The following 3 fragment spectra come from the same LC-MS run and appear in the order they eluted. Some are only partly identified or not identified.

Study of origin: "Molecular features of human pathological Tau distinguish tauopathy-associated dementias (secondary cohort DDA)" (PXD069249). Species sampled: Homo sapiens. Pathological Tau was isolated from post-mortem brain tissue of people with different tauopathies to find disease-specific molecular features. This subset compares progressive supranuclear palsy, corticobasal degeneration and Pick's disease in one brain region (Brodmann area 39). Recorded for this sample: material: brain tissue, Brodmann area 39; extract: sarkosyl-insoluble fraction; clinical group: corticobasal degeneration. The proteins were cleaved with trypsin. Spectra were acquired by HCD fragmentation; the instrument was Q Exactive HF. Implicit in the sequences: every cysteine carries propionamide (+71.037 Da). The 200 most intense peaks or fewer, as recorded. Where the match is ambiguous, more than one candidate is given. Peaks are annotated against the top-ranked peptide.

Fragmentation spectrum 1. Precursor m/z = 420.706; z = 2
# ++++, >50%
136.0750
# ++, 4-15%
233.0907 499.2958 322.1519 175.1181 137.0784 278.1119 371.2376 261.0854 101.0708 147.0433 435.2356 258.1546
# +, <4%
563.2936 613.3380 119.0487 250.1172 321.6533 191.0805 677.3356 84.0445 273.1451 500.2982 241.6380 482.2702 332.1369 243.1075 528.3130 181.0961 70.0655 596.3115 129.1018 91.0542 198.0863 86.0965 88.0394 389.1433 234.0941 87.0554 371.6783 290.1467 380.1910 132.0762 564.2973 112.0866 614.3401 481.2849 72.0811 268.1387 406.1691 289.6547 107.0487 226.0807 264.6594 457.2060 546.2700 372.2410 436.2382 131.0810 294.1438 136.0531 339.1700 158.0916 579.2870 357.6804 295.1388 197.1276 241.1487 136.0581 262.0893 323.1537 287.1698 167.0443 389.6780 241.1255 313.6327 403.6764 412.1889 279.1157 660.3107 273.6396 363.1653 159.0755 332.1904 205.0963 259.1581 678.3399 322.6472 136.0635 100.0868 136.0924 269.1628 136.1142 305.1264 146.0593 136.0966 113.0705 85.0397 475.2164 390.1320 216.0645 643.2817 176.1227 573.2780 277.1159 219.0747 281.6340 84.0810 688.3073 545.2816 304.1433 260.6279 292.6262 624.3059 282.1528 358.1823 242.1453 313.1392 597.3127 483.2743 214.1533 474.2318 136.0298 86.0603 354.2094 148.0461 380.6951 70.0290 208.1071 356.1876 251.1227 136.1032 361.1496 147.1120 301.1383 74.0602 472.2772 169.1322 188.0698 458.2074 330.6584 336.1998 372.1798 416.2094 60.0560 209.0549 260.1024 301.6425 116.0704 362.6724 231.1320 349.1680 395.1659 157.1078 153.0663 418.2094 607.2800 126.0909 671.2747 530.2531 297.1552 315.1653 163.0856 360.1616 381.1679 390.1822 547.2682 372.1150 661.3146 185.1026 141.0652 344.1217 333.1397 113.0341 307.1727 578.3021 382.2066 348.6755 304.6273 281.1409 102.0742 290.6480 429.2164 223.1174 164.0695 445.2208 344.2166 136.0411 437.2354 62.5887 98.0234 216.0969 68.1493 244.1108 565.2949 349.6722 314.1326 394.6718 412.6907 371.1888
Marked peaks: none
Call: not identified
Neutral mass: 839.397 Da

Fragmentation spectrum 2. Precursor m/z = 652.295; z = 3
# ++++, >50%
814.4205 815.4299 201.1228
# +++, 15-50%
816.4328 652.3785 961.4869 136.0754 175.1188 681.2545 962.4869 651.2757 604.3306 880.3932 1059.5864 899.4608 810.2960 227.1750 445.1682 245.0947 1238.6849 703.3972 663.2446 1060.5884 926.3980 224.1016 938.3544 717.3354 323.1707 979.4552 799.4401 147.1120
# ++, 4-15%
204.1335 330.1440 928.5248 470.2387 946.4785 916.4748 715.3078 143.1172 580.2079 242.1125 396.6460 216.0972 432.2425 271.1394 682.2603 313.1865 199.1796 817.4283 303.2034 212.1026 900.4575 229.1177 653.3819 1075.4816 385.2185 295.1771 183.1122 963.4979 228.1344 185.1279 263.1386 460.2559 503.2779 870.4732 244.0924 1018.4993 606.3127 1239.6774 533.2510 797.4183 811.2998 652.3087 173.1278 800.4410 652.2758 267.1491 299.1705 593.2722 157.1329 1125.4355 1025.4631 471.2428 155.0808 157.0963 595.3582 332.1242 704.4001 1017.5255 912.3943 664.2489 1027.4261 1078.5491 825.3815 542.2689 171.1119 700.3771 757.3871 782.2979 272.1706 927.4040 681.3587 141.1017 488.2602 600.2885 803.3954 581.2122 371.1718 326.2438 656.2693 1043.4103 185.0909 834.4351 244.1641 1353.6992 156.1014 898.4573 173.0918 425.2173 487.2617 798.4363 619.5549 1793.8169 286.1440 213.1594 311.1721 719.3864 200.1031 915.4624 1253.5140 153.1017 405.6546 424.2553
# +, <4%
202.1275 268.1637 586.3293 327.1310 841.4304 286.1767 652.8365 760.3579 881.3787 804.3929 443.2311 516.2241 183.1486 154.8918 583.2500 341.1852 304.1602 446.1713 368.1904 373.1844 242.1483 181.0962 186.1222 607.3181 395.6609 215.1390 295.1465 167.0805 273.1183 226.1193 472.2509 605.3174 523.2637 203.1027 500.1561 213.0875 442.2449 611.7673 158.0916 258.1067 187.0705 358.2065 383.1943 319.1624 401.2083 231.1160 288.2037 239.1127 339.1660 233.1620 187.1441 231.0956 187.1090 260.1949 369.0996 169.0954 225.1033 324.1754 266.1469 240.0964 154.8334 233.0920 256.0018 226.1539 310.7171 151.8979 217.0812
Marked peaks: 147.1120 y1+; 204.1335 y2+; 303.2034 y3+; 432.2425 y4+; 503.2779 y5+; 604.3306 y6+; 703.3972 y7+; 946.4785 y9+; 1017.5255 y10+; 580.2079 b5+; 681.2545 b6+; 810.2960 b7+; 938.3544 b8+; 186.1222 y2-H2O+; 187.1090 y2-NH3+; 286.1767 y3-NH3+; 586.3293 y6-H2O+; 814.4205 y8-NH3+; 185.0909 b2-CH4SO+; 663.2446 b6-H2O+; 782.2979 a7+; 332.1242 internal D(-h2o)SF; 581.2122 b5+ M+1; 664.2489 b6-H2O+ M+1; 682.2603 b6+ M+1; 704.4001 y7+ M+1; 811.2998 b7+ M+1; 815.4299 y8-NH3+ M+1; 816.4328 y8-NH3+ M+2
Call: M(ox)TD(-h2o)SFTEQADQVTAEVGK (confidence 30%); alternatively M(ox)TDS(-h2o)FTEQADQVTAEVGK (confidence 20%); alternatively M(ox)TDSFT(-h2o)EQADQVTAEVGK (confidence 15%); alternatively M(ox)T(-h2o)DSFTEQADQVTAEVGK (confidence 15%)
These differ only in where the modification sits.
Protein: Dihydropteridine reductase (QDPR, P09417)
Position in protein: 56-73
Neutral mass: 1953.863 Da

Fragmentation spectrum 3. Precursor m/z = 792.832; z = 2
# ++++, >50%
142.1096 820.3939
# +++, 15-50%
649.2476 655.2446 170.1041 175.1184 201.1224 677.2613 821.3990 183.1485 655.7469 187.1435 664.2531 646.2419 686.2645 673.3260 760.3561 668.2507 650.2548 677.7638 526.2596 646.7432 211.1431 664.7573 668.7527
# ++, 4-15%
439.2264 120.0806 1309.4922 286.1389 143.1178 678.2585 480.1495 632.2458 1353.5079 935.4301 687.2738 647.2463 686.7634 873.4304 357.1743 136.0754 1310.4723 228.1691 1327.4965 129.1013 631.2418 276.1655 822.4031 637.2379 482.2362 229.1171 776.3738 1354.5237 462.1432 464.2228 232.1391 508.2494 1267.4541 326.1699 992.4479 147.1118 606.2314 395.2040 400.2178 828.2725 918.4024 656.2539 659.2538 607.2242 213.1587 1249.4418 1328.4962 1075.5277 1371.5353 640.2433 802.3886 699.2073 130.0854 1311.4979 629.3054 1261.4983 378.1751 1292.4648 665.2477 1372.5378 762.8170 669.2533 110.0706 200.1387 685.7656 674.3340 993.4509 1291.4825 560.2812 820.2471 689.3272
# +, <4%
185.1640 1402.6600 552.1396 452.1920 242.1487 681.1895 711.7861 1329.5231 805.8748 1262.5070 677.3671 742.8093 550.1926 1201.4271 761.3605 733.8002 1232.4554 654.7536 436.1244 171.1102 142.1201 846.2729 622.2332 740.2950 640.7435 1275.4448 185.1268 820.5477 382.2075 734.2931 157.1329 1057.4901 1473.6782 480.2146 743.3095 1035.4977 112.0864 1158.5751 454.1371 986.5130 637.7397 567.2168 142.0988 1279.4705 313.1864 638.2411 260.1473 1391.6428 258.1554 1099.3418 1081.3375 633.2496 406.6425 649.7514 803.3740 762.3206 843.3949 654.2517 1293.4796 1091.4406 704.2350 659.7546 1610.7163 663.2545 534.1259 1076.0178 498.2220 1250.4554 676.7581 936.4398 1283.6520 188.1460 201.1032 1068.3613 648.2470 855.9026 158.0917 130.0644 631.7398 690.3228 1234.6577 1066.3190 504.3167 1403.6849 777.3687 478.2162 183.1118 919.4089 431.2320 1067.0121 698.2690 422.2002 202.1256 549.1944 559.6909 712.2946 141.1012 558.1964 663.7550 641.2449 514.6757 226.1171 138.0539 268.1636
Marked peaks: 175.1184 y1+; 276.1655 y2+; 439.2264 y3+; 526.2596 y4+; 673.3260 y5+; 820.3939 y6+; 935.4301 y7+; 992.4479 y8+; 637.2379 y10++; 685.7656 y11++; 1309.4922 b11+; 158.0917 y1-NH3+; 258.1554 y2-H2O+; 422.2002 y3-NH3+; 508.2494 y4-H2O+; 802.3886 y6-H2O+; 803.3740 y6-NH3+; 918.4024 y7-NH3+; 1353.5079 y11-NH3+; 676.7581 y11-H2O++; 677.2613 y11-NH3++; 733.8002 y12-NH3++; 1291.4825 b11-H2O+; 187.1435 a2+; 112.0864 imm(R-NH3); 120.0806 imm(F); 136.0754 imm(Y); 188.1460 a2+ M+1; 637.7397 y10++ M+1; 638.2411 y10++ M+2; 674.3340 y5+ M+1; 677.7638 y11-NH3++ M+1; 821.3990 y6+ M+1; 822.4031 y6+ M+2; 919.4089 y7-NH3+ M+1; 936.4398 y7+ M+1; 993.4509 y8+ M+1
Call: TIPIDGDFFSYTR and an iron(III) ion in place of three protons (+52.911 Da), position not fixed by the fragments (confidence 90%)
Protein: Aldehyde dehydrogenase, mitochondrial (ALDH2, P05091)
Position in protein: 160-172
Neutral mass: 1583.649 Da